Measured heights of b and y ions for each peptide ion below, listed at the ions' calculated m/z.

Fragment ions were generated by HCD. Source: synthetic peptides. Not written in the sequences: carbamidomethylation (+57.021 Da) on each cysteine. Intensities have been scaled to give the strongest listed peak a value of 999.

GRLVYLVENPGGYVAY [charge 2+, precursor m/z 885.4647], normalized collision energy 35
182.0812 <504> "y1"; 214.1299 <52> "b2"; 253.1183 <315> "y2"
327.2139 <47> "b3"; 426.2823 <138> "b4"; 465.7740 <35> "b8++"
522.7955 <31> "b9++"; 571.3218 <32> "b10++"; 589.3456 <160> "b5"
599.8326 <43> "b11++"; 628.3433 <67> "b12++"; 702.4297 <330> "b6"
726.3457 <110> "y7"; 801.4981 <343> "b7"; 930.5407 <527> "b8"
1044.5836 <999> "b9"; 1141.6365 <20> "b10"; 1198.6578 <102> "b11"
1255.6793 <639> "b12"; 1418.7427 <263> "b13"; 1517.8110 <37> "b14"

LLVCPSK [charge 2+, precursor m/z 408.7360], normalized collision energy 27
147.1128 <34> "y1"; 227.1754 <300> "b2"; 234.1448 <34> "y2"
295.6520 <40> "y5++"; 326.2438 <15> "b3"; 331.1976 <677> "y3"
352.1940 <29> "y6++"; 486.2745 <3> "b4"; 491.2282 <308> "y4"
590.2966 <999> "y5"; 703.3807 <393> "y6"